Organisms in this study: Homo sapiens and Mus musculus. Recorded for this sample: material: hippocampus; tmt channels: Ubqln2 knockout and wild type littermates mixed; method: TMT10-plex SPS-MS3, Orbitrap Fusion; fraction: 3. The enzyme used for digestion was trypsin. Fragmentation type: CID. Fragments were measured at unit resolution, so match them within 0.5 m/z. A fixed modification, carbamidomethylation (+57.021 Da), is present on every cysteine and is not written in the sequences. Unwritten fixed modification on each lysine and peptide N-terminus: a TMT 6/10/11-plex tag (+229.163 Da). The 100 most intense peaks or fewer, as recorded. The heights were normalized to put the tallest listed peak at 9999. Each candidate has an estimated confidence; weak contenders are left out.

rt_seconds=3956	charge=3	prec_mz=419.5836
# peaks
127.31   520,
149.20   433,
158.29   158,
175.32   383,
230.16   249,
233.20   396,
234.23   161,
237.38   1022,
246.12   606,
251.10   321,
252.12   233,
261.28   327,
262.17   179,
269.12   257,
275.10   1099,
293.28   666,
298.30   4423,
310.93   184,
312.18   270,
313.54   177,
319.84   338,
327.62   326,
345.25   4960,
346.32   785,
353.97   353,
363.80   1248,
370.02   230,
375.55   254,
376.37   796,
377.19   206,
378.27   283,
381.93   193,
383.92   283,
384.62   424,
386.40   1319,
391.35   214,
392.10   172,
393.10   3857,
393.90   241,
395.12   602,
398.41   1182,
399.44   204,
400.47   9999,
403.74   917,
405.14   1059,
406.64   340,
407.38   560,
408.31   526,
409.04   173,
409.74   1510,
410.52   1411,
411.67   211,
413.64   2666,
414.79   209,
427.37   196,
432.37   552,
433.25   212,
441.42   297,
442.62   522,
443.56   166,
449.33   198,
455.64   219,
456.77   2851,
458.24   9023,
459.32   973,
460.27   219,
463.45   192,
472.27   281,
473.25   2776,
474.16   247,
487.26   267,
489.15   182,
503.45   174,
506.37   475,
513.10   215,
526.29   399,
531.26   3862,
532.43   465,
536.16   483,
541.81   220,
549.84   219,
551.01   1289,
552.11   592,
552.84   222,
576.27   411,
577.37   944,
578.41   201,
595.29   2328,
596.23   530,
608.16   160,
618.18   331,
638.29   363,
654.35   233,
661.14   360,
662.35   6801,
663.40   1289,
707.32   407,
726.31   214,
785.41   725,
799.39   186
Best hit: TTVMHLVAR, probability 99%
Modifications: only the fixed ones | Molecular formula: C52[13C]4H98N15[15N]O14S | Precursor error: +1.3 ppm | Backbone bonds with an ion: 5 of 8 | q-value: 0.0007 | Measured neutral mass: 1255.729 Da | Stretches of unproven order: T1-V3, A8-R9
Fragment annotation:
y2 +AR 246.12
y3 +V 345.25
y4 +L 458.24
y5 +H 595.29
y5^2 298.30
y6 +M 726.31
y6^2 363.80
b3 +TTV 531.26
b4 +M 662.35
b5 +H 799.39
b5^2 400.47
b6^2 +L 456.77
y4 iso1 459.32
b3 iso1 532.43
y5 iso1 596.23
b4 iso1 663.40